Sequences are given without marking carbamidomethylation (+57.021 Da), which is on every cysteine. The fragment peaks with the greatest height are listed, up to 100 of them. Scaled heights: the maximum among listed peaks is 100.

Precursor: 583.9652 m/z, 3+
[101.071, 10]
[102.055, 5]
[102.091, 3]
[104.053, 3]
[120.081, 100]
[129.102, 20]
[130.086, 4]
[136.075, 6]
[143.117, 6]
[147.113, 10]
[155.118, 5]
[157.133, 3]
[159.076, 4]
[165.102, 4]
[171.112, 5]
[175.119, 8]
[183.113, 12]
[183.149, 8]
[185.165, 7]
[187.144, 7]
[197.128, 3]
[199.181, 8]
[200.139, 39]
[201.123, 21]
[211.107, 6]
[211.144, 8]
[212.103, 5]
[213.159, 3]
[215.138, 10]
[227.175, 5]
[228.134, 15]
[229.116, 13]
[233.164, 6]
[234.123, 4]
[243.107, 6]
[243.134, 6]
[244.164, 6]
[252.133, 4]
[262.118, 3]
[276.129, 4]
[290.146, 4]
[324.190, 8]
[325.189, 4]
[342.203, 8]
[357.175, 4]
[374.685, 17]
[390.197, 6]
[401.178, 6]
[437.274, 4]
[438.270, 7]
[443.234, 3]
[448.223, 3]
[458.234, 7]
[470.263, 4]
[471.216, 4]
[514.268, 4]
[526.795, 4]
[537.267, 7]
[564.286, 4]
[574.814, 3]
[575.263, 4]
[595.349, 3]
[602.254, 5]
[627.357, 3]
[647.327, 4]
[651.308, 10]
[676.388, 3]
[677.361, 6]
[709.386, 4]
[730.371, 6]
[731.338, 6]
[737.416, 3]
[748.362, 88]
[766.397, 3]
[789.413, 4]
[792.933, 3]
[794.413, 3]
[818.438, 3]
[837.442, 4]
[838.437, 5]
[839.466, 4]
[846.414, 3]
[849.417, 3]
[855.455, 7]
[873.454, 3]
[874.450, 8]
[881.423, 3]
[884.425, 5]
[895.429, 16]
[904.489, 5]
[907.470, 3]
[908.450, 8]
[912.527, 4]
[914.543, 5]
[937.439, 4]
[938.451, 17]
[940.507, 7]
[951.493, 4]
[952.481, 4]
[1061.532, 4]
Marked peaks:
ion	m/z
imm F	120.081
y6	748.362
a2	201.123
y1-H2O	129.102
y6++	374.685
y7	895.429
b2	229.116
y1	147.113
imm Q	101.071
y5	651.308
b3-H2O	324.190
b3	342.203
int LL-CO	199.181
b8	855.455
y4	537.267
int VL-CO	185.165
y6-NH3	731.338
b2-H2O	211.107
int LG-CO	143.117
int GTNQ	401.178
y3	390.197
int NQ	243.107
int PN	212.103
int LG	171.112
a1	102.055
int PNFNE	602.254
int LL	227.175
b8-NH3	838.437
int NF-CO	234.123
y1-NH3	130.086
b8-H2O	837.442
b4-H2O	437.274
int GT	159.076
b7-H2O	709.386
int VL	213.159
int NF	262.118
b6-H2O	595.349
y7++	448.223
Proposed peptide: EVLLGTNQFPNFNEK
Estimated probability: 99%
Competing matches: nothing close
Mods: none
Formula: C79H120N20O25
Calculated monoisotopic mass: 1748.8733 Da
Error: +0.2 ppm
Matched intensity: 56%
Cleavages seen: 8 of 14
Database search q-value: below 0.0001
Measured neutral mass: 1748.874 Da
Order not fixed by the main ion series: E1-V2, L4-Q8, N13-E14

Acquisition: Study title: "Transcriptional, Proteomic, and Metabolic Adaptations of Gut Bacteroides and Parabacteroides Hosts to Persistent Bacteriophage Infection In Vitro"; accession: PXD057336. The study asks how gut Bacteroides and Parabacteroides hosts adapt to persistent phage infection (crAss-like and other phages), allowing phage and host to coexist. Four phage-host pairs were serially co-cultured with phage, or without phage as controls, for 5 days in FAB medium, with 4 biological replicates each. Cell pellets and culture supernatants were collected at mid-log phase on day 5 for proteomics. Enzyme used for proteolysis: trypsin. Fragmentation: HCD; instrument: Orbitrap Exploris 480.